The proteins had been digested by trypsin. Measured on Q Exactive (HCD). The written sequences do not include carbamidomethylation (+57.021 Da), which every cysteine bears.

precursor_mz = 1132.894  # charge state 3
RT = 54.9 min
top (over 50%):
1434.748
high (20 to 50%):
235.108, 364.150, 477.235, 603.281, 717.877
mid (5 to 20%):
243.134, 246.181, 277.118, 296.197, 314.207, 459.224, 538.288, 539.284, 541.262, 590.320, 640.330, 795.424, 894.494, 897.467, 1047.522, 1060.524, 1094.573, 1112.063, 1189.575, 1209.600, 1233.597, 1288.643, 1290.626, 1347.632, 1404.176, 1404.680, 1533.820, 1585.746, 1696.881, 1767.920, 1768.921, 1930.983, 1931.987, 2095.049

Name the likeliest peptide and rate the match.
{"LISFELDNDQQYYAYVPKDAEVGSLYEVK": "99%"}

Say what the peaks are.
- int SF, 235.108
- int EL, 243.134
- y2, 246.181
- int FE, 277.118
- b3-H2O, 296.197
- b3, 314.207
- int SFE, 364.150
- int ISFE, 477.235
- y4, 538.288
- int PKDAE, 541.262
- b5, 590.320
- int PKDAEV, 640.330
- y13++, 717.877
- y7, 795.424
- y8, 894.494
- y18++, 1047.522
- y10, 1094.573
- y11, 1209.600
- y23++, 1347.632
- y24++, 1404.176
- y24++ M+1, 1404.680
- y13, 1434.748
- y14, 1533.820
- y27++, 1585.746
- y15, 1696.881
- y16, 1767.920
- y16 M+1, 1768.921
- y17, 1930.983
- y17 M+1, 1931.987